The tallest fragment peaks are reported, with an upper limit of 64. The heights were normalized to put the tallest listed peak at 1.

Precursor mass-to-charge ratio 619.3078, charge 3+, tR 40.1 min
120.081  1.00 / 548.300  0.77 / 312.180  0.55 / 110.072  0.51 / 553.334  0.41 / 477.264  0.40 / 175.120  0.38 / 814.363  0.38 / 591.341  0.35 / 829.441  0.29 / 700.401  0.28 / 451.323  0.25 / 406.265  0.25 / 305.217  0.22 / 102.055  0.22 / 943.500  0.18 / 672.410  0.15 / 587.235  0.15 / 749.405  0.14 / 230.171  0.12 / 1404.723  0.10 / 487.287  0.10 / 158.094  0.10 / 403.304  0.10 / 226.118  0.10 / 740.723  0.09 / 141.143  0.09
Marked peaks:
y1 +R	175.120
y2 +H	312.180
y4 +C(+57.02)D	587.235
y6 +NL	814.363
b1 +(+304.21)-T	406.265
b2 +F	553.334
b3 +F	700.401
b4 +E	829.441
b5 +N	943.500
y1-NH3	158.094
a3	672.410
Imm-E	102.055
Imm-H	110.072
Imm-F	120.081
cleaved tag	305.217
Match: (+304.21)-TFFENVNLC(+57.02)DHR
Assignment confidence: near certain
Mass error: +0.4 ppm; Matched intensity: 66%; Bonds covered: 9 of 11; Source protein: Ubiquitin carboxyl-terminal hydrolase 24 (Usp24, B1AY13)

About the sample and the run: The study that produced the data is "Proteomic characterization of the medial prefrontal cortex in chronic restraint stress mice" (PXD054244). The sample was taken from Mus musculus. Experimental condition: material: medial prefrontal cortex. The proteins had been digested by trypsin. Acquired on Orbitrap Fusion Lumos.